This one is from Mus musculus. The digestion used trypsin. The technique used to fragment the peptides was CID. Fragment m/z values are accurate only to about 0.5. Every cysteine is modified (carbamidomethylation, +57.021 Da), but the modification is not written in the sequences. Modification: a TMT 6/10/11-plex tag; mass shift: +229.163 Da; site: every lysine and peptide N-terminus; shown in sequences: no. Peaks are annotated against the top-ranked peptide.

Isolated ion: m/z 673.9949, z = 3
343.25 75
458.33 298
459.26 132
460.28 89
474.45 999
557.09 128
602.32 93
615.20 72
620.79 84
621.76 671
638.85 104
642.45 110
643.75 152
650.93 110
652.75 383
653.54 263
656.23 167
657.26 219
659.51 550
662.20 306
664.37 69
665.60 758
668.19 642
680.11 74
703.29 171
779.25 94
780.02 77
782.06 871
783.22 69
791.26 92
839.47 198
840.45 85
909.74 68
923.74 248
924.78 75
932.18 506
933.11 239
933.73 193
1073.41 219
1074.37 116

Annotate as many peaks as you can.
343.25 b1, 458.33 b2, 474.45 y7++, 602.32 b4, 615.20 b10++, 659.51 y11++, 662.20 y5, 668.19 precursor-H2O+++, 680.11 b11++, 703.29 b5, 779.25 b13++, 782.06 y14++, 791.26 y6, 839.47 y15++, 923.74 b15++, 1073.41 b9, 1074.37 b9 M+1

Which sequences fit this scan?
IDGSTPSADREAQCQR
Confidence: firm, 99%

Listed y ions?
y5, y6, y7, y11, y14 and y15.

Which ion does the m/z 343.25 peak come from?
What appears at m/z 343.25 is b1, namely the first residue (I), charge 1+.

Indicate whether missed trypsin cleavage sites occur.
Missed after R10; count 1.

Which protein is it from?
SWI/SNF-related matrix-associated actin-dependent regulator of chromatin subfamily A-like protein 1 (Smarcal1, Q8BJL0), residues 713 to 728.